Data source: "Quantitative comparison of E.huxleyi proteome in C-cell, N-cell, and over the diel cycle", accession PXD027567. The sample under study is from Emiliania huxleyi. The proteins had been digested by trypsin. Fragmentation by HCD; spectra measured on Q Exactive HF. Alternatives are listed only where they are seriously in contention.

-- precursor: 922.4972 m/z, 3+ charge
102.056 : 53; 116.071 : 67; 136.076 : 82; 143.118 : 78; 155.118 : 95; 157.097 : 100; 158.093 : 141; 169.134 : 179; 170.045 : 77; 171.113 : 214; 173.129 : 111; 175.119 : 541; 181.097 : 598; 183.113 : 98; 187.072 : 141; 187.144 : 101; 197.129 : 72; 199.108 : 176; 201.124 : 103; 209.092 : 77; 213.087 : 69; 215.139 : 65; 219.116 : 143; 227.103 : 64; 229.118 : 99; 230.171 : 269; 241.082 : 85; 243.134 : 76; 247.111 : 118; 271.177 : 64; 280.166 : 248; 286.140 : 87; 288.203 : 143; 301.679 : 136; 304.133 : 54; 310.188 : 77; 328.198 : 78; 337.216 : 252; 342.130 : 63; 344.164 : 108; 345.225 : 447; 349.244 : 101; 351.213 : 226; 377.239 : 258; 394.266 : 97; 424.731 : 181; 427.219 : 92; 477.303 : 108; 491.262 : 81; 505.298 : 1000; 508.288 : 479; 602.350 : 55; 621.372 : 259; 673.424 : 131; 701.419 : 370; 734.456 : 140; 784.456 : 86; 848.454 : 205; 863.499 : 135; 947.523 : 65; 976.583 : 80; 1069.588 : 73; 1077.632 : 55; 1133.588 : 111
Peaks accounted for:
102.056: immonium E
136.076: immonium Y
143.118: GL-CO internal
157.097: VG internal
158.093: y1-NH3
169.134: PV-CO internal
171.113: GL internal
173.129: TV-CO internal
175.119: y1
181.097: PT-H2O internal
183.113: TV-H2O internal
187.072: GE internal
187.144: TI-CO internal
197.129: PV internal
199.108: PT internal
201.124: TV internal
209.092: EP-H2O internal
215.139: TI internal
219.116: VM[Oxidation]-CO internal
227.103: EP internal
229.118: VE internal
230.171: intact tag
243.134: IE internal
247.111: VM[Oxidation] internal
271.177: y2-NH3
286.140: VGE internal
288.203: y2
304.133: M[Oxidation]VG internal
328.198: y3-NH3
344.164: PVM[Oxidation] internal
345.225: y3
349.244: a1
377.239: b1
427.219: EPTV internal
477.303: a2
491.262: y4-NH3
505.298: b2
508.288: y4
602.350: b3
621.372: y5
673.424: a4
701.419: b4
734.456: y6
784.456: b5-CH4SO
848.454: b5
863.499: y7
947.523: b6
976.583: y8
1069.588: b8-CH4SO
1077.632: y9
1133.588: b8
Best hit: [TMT6plex]-FQPVM[Oxidation]VGEPTVEETIEILYGLR [almost certain]
Error: +5.0 ppm; Share of listed intensity explained: 84%; Cleavages seen: 16 of 21; Stretches of unproven order: G7-E8, P9-E13